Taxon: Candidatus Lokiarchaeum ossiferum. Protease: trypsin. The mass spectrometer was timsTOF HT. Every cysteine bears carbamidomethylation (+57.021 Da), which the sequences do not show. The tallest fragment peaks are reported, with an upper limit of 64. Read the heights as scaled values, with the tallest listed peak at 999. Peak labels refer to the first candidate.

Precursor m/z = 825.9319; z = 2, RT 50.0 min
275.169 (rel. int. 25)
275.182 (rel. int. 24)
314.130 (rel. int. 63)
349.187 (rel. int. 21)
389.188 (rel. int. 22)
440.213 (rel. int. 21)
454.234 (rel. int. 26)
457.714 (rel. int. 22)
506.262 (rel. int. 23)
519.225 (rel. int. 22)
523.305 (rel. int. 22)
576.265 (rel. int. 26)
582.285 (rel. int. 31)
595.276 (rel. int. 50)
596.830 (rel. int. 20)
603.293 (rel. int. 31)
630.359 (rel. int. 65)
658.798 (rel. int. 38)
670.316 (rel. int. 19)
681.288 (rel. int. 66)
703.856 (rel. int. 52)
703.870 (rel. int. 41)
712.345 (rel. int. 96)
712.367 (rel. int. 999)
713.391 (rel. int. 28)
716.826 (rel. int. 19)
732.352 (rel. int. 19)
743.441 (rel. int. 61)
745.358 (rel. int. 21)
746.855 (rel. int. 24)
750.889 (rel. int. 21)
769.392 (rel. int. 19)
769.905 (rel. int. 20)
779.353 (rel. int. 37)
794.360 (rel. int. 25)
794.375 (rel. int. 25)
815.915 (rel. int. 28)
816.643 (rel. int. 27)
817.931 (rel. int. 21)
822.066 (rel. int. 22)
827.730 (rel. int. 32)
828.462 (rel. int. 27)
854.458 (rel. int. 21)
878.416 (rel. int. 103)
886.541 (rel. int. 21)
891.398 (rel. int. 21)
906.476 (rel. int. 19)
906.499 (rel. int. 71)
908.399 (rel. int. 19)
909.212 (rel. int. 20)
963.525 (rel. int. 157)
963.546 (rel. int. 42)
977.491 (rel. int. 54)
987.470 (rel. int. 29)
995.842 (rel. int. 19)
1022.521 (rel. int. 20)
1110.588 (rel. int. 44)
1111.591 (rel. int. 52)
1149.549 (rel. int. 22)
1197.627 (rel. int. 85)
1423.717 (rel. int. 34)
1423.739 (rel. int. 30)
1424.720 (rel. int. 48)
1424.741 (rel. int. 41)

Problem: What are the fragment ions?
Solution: 275.169 is y2; 630.359 is y5; 743.441 is y6; 906.499 is y7; 963.525 is y8; 1110.588 is y9; 1197.627 is y10; 1423.717 is y12; 712.367 is y12^2; 454.234 is b4; 745.358 is b7; 908.399 is b8; 1149.549 is b10; 703.856 is y12-NH3^2; 670.316 is b6-H2O; 891.398 is b8-NH3; 681.288 is int PESFGY; 1111.591 is y9 isotope; 1424.720 is y12 isotope

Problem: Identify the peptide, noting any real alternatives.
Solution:
  NLPESFGYLQNLQK (confidence 99%)

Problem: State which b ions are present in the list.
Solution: b4, b7, b8 and b10.

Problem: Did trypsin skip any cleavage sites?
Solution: Zero missed sites.